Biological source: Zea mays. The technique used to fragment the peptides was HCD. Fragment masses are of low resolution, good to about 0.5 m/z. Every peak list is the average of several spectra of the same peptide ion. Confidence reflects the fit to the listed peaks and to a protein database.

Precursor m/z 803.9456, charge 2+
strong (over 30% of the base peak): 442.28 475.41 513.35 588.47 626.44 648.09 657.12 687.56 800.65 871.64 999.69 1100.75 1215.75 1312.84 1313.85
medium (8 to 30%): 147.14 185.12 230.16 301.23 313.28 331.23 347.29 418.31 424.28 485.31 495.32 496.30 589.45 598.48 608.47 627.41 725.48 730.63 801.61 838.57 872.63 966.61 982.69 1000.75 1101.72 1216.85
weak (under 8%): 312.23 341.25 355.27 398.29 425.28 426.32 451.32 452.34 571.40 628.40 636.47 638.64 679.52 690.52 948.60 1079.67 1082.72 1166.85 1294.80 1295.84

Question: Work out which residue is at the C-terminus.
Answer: K (lysine).

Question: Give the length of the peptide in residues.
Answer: A total of 15 residues.

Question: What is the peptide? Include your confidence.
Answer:
1. FFPDTQALVLGALSK	99%

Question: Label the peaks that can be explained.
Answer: 147.14 -> y1, 347.29 -> y3, 418.31 -> y4, 475.41 -> y5, 588.47 -> y6, 687.56 -> y7, 800.65 -> y8, 871.64 -> y9, 999.69 -> y10, 1100.75 -> y11, 1215.75 -> y12, 1312.84 -> y13, 657.12 -> y13++, 730.63 -> y14++, 571.40 -> y6-NH3, 982.69 -> y10-NH3, 1082.72 -> y11-H2O, 1294.80 -> y13-H2O, 648.09 -> y13-H2O++, 608.47 -> b5 or y12++, 589.45 -> y6 iso1, 801.61 -> y8 iso1, 872.63 -> y9 iso1, 1000.75 -> y10 iso1, 1101.72 -> y11 iso1, 1216.85 -> y12 iso1, 1313.85 -> y13 iso1

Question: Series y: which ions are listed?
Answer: y1, y3, y4, y5, y6, y7, y8, y9, y10, y11, y12, y13 and y14.

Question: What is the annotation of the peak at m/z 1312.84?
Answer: m/z 1312.84 = y13; the last 13 residues (PDTQALVLGALSK), charge 1+.